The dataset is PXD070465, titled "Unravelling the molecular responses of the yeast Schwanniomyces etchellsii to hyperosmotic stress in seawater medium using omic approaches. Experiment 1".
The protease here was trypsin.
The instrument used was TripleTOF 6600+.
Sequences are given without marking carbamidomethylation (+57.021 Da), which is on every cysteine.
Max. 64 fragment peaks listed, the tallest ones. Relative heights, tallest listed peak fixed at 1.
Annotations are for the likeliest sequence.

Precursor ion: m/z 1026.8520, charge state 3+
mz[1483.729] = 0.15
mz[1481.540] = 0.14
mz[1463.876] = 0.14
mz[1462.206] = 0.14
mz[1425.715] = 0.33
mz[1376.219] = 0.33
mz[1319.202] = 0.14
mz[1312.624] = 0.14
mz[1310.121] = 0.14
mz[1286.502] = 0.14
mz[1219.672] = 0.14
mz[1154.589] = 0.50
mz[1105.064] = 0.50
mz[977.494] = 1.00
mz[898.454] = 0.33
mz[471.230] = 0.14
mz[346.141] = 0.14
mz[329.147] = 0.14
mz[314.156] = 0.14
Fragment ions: 329.147 is int(DVN), 898.454 is y15^2+, 977.494 is y17^2+, 1105.064 is y20^2+, 1154.589 is y21^2+, 1425.715 is y26^2+
Peptide call: IDVNDDVVAALSATMGYDRDEILSVIQR, possible
Precursor neutral mass: 3077.534 Da